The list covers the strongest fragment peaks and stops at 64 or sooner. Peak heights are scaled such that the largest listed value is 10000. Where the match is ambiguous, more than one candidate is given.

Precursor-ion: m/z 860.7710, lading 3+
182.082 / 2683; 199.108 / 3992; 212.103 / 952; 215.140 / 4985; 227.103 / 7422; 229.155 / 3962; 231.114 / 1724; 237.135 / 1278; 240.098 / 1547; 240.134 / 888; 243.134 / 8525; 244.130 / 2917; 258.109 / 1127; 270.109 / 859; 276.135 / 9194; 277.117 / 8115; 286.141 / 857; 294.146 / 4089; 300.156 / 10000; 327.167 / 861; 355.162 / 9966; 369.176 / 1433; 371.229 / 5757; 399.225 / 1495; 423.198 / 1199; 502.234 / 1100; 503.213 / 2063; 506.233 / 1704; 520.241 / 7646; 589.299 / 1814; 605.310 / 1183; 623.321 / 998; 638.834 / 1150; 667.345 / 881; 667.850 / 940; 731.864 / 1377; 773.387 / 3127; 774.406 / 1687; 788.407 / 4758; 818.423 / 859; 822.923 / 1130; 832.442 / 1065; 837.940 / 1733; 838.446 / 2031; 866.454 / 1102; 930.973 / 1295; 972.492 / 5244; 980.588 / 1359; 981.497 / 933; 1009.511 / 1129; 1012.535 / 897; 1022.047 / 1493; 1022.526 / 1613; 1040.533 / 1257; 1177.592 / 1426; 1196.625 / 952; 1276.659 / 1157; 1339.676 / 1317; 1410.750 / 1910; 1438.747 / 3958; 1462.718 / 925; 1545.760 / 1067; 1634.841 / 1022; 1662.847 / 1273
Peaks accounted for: 199.108 (int(PE-CO)); 212.103 (int(PN)); 215.140 (a2); 227.103 (int(PE)); 237.135 (int(VH)); 240.098 (int(EQ-H2O)); 243.134 (b2); 258.109 (int(EQ)); 276.135 (y2-H2O); 277.117 (y2-NH3); 286.141 (int(EGV)); 294.146 (y2); 300.156 (b3); 355.162 (int(PEQ)); 371.229 (a4); 399.225 (b4); 423.198 (int(HVGE)); 502.234 (y4-H2O); 503.213 (y4-NH3); 520.241 (y4); 788.407 (b14²⁺); 837.940 (b15²⁺); 838.446 (b15²⁺ isotope); 866.454 (b16²⁺); 930.973 (b17²⁺); 972.492 (b18-H2O²⁺); 981.497 (b18²⁺); 1022.526 (b19-NH3²⁺); 1339.676 (b12); 1410.750 (a13); 1438.747 (b13)
Interpretation: LEGVPNVQRMNTVHVGETVPEQF (prob. 99%)
PTMs: none; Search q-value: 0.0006; Source protein: Bacterioferritin (bfrB, A0A0K2G8K8); Protein positions: 65-87; Protein's organism: Nitrospira moscoviensis; Measured neutral mass: 2579.291 Da; Order not fixed by the main ion series: L1-E2, P5-T12, P20-E21, Q22-F23

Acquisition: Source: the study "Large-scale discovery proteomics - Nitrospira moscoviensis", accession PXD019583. This sample is of Nitrospira moscoviensis origin. The sample: strain: M-1; genome: NZ_CP011801.1; material: cells; medium: NOB mineral salts medium with nitrite; setting: membrane bioreactor, steady state; extract: membrane protein fraction (DDM solubilised). Cleavage enzyme: chymotrypsin. Source instrument: Q Exactive.